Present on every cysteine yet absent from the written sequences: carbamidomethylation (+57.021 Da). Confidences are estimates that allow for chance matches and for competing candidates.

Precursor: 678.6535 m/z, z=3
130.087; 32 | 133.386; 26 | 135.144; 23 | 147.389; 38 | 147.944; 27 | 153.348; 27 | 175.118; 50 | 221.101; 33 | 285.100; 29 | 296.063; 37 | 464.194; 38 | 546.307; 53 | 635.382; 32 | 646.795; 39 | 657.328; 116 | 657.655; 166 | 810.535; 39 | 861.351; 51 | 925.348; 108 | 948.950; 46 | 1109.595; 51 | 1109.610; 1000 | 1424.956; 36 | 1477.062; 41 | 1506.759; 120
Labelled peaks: 175.118: y1 +R, 1109.610: y10, 1506.759: y14, 948.950: y17^2+ +M[Oxidation]QD, 285.100: b2 +HM[Oxidation], 925.348: b8, 546.307: y10-H2O^2+, 861.351: b8-CH4SO
Candidates, best first:
* HM[Oxidation]QDPNADPGLPEGLRDR | 90%
Modified residues: oxidation on M2; Elemental formula: C83H132N28O30S; Calculated mass: 2032.9385 Da; Mass error: +0.1 ppm; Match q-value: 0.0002; Source protein: Triple functional domain protein isoform X1 (LOC113504138, A0A7E5WN24); Protein positions: 1914-1931; Protein's organism: Trichoplusia ni

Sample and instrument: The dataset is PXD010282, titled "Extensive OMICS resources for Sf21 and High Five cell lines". The study's record names Spodoptera frugiperda and Trichoplusia ni. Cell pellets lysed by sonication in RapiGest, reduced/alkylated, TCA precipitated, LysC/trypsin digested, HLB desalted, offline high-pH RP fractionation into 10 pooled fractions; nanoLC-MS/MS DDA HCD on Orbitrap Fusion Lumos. The sample: strain: High Five; material: cells; extract: tryptic peptides, high pH reversed-phase prefractionated; method: MaxQuant Andromeda peak list, HCD FTMS. Proteins were digested with trypsin. Multiply charged fragments may be listed at their singly charged m/z, since the data were charge-deconvoluted.